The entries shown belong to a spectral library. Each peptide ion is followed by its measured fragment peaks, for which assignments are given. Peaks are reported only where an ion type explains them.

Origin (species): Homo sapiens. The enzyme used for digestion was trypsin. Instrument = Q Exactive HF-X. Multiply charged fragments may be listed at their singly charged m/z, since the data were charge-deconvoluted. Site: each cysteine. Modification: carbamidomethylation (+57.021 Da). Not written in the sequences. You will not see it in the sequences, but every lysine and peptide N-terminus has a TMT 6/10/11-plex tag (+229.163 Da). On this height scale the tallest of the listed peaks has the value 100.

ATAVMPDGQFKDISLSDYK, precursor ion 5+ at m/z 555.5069
104.053 / 27% "Imm-M" | 120.081 / 6% "Imm-F" | 136.076 / 20% "Imm-Y" | 173.128 / 6% "int(IS-CO)"
175.071 / 3% "int(SD-CO)" | 185.092 / 6% "int(PD-CO)" | 201.123 / 7% "int(IS)" | 203.066 / 3% "int(SD)"
213.087 / 13% "int(PD)" | 230.170 / 19% "whole tag" | 270.108 / 6% "int(PDG)" | 301.207 / 3% "b1"
316.150 / 2% "int(DIS)" | 376.276 / 49% "y1" | 398.167 / 8% "int(PDGQ)" | 402.255 / 12% "b2"
445.297 / 8% "a3" | 455.281 / 2% "b3-H2O" | 473.292 / 71% "b3" | 505.335 / 3% "int(FK)"
539.339 / 46% "y2" | 544.366 / 12% "a4" | 572.361 / 100% "b4" | 620.361 / 11% "int(FKD)"
654.366 / 16% "y3" | 703.402 / 28% "b5" | 723.389 / 3% "y4-H2O" | 733.444 / 3% "int(FKDI)"
741.399 / 27% "y4" | 854.483 / 5% "y5" | 902.495 / 8% "int(PDGQFK)" | 923.505 / 3% "y6-H2O"
941.515 / 12% "y6" | 987.543 / 5% "y13(2+)" | 1199.625 / 5% "b18(2+)" | 1526.883 / 3% "y9"
1673.952 / 4% "y10" | 1719.916 / 8% "b12" | 1859.038 / 4% "y12"
Probability correct: 0.99

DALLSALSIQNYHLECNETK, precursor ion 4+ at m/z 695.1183
110.071 / 59% "Imm-H" | 136.076 / 9% "Imm-Y" | 230.170 / 100% "whole tag" | 345.197 / 11% "b1"
376.276 / 77% "y1" | 416.235 / 27% "b2" | 477.324 / 41% "y2" | 529.318 / 77% "b3"
642.403 / 32% "b4" | 711.424 / 73% "b5-H2O" | 720.411 / 9% "y4" | 729.434 / 43% "b5"
782.462 / 29% "b6-H2O" | 800.473 / 40% "b6" | 880.439 / 13% "y5" | 982.577 / 12% "b8-H2O"
1009.481 / 19% "y6" | 1122.566 / 22% "y7" | 1259.622 / 20% "y8" | 1647.769 / 11% "y11-NH3"
Probability correct: 0.99